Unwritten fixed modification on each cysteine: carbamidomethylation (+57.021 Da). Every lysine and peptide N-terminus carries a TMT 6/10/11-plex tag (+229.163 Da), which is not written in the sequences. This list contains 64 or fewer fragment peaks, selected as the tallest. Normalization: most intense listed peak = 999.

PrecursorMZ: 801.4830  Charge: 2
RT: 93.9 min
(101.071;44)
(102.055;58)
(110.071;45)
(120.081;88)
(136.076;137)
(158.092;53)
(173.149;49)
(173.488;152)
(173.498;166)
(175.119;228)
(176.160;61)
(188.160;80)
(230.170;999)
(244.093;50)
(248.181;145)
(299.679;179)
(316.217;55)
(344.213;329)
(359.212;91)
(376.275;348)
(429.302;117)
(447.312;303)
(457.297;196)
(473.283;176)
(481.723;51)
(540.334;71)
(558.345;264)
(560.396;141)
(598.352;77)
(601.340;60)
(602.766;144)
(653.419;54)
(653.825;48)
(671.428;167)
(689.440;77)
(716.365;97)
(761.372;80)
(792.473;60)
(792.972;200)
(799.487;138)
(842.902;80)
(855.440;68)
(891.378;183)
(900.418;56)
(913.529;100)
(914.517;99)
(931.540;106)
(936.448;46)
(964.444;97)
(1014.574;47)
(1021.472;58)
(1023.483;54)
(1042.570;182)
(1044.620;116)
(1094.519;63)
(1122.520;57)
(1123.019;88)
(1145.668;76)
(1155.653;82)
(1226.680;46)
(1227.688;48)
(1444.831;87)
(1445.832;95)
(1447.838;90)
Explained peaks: 376.275 is y1 +K | 447.312 is y2 +A | 560.396 is y3 +I | 689.440 is y4 +E | 931.540 is y6 +QN | 1044.620 is y7 +L | 1145.668 is y8 +T | 344.213 is b1 +N | 457.297 is b2 +L | 558.345 is b3 +T | 671.428 is b4 +L | 799.487 is b5 +Q | 913.529 is b6 +N | 1042.570 is b7 +E | 1155.653 is b8 +I | 914.517 is y6-NH3 | 540.334 is b3-H2O | 653.419 is b4-H2O | 316.217 is a1 | 429.302 is a2 | 1014.574 is a7 | 792.473 is prec-H2O++ | 792.972 is prec-NH3++ | 244.093 is int. NE | 101.071 is Imm-Q | 102.055 is Imm-E | 230.170 is cleaved tag
Peptide: NLTLQNEIAK
Posterior probability: 0.99
Also possible: none found
Modified residues: only the fixed ones
Chemical formula: C65[13C]8H126N16[15N]2O21
Calculated mass: 1600.9554 Da
Mass error: -2.5 ppm
Explained intensity: 57%
Backbone bonds with an ion: 9 of 9
Observed mass: 1600.951 Da
Residues whose order the peaks leave open: none

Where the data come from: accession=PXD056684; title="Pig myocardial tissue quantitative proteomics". The biological material was derived from Sus scrofa domesticus. Sample details: strain: Large White; material: myocardial tissue. The digest was prepared with trypsin. MS2 spectra: HCD, acquired on Orbitrap Fusion.